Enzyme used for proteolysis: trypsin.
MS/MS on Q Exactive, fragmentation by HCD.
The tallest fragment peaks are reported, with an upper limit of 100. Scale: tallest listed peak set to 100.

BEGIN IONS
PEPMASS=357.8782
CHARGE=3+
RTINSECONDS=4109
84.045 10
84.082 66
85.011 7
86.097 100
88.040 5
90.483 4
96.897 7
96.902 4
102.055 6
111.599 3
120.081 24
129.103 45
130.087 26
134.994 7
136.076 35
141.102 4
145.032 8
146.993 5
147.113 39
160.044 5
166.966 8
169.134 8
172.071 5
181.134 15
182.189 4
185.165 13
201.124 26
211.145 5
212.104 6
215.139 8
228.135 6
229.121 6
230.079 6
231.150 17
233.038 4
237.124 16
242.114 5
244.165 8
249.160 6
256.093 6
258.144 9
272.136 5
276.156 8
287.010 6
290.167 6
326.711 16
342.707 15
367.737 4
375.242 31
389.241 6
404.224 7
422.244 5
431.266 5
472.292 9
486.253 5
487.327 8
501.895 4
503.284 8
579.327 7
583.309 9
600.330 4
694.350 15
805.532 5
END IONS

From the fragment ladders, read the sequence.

Taking the precursor at m/z 357.8782 with its charge of 3+, we get a neutral mass of 1070.613 Da.

y series read C-terminus first; origin at water plus a proton (19.018):
y1 147.113: +128.095 = K
y2 276.156: +129.043 = E
y3 389.241: +113.085 = L/I
y4 503.284: +114.043 = N
y5 600.330: +97.046 = P
From the final y ion to the full peptide (MH+): 471.29 = an open gap

b fragments, read from the N-terminus, starting with one proton (1.007):
b(n) 375.242: +374.235 = an open gap
b(n) 472.292: +97.050 = P

Result: (374.235 Da)PPNLEK, incomplete where a mass is shown. Each L may be isoleucine.

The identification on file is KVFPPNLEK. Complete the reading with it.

KVF accounts for the 374.235 gap (calc. 374.232).
The whole peptide comes to 1070.612 Da, against 1070.613 measured.

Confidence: 0.99
Assignments: immonium L/I = 86.097, immonium K-NH3 = 84.082, y(1)-H2O = 129.103, y(1) = 147.113, b(3) = 375.242, y(1)-NH3 = 130.087, immonium F = 120.081, immonium E-H2O = 84.045, b(4) = 472.292, y(5)-NH3 = 583.309, y(2)-H2O = 258.144, y(2) = 276.156, y(4) = 503.284, immonium E = 102.055, y(3) = 389.241, b(4)-NH3(2+) = 228.135, y(4)-NH3 = 486.253, int(PPNL) = 422.244, b(2)-NH3 = 211.145, y(5) = 600.330